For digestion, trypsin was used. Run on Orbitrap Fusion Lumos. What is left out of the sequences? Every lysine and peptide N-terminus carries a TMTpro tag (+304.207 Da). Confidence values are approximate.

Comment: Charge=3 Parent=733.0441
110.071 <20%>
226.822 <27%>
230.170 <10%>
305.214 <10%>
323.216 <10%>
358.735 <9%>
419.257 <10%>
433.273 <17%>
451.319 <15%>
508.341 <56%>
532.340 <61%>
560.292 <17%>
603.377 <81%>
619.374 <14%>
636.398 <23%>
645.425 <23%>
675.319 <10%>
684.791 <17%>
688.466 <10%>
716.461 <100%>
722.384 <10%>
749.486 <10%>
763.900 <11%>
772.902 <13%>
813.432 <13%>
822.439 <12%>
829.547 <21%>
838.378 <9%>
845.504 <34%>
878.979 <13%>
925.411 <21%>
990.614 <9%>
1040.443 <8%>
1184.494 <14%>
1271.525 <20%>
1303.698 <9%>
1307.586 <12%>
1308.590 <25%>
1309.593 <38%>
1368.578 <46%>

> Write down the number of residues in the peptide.
Its length is 17 residues.

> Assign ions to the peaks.
110.071 -> H immonium | 305.214 -> cleaved tag | 419.257 -> b1 | 532.340 -> b2 | 560.292 -> y4 | 603.377 -> b3 | 675.319 -> y5 | 684.791 -> y12++ | 688.466 -> a4 | 716.461 -> b4 | 829.547 -> b5 | 838.378 -> y6 | 925.411 -> y7 | 1040.443 -> y8 | 1184.494 -> y10 | 1271.525 -> y11 | 1368.578 -> y12

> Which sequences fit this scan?
NLALLPSGSDSYDTFHR
Confidence: very strong, 99%
Probably co-isolated: QVIAEFANEHTVIHTANLQGK, charge 4, m/z 732.91; its peaks: 451.319 -> y1 | 508.341 -> y2 | 636.398 -> y3 | 645.425 -> b3 | 749.486 -> y4 | 845.504 -> b5